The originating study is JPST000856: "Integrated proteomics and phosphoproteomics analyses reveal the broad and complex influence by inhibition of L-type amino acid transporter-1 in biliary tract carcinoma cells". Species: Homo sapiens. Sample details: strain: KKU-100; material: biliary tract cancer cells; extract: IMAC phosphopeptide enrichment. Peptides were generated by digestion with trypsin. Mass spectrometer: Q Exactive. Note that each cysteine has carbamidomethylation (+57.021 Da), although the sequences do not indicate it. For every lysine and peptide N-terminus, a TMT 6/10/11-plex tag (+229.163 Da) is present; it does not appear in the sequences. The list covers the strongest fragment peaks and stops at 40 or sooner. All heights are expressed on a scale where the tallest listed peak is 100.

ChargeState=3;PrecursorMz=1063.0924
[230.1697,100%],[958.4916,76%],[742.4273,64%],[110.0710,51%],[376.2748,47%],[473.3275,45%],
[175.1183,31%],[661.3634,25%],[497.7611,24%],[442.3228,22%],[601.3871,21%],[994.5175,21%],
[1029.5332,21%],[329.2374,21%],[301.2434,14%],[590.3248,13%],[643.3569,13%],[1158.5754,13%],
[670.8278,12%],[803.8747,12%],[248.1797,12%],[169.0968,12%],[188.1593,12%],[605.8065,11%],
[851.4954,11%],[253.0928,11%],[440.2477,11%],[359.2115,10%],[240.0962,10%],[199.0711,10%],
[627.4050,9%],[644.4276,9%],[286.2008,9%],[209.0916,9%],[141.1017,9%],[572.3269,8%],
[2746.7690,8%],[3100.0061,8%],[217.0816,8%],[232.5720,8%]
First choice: VIGQDHDFS[Phospho]ES[Phospho]S[Phospho]EEEAPAEASSGALR 0.98
Formula: C120[13C]4H195N33[15N]O58P3
Precursor mass error: -3.7 ppm
Matched intensity: 68%
Order not fixed by the main ion series: G3-Q4, F8-E14, P17-E19, S21-L25
Matched peaks: y1 +R at 175.1183; y6 at 590.3248; y7 +A at 661.3634; y10 +PAE at 958.4916; y11 +A at 1029.5332; y12 +E at 1158.5754; b1 +V at 329.2374; b2 +I at 442.3228; b4 +GQ at 627.4050; b5 +D at 742.4273; b6^2 +H at 440.2477; b7 +D at 994.5175; b7^2 at 497.7611; y7-H2O at 643.3569; b9-H3PO4^2 at 605.8065; a1 at 301.2434; AP-CO internal at 141.1017; AP internal at 169.0968; DH internal at 253.0928; imm H at 110.0710; whole tag at 230.1697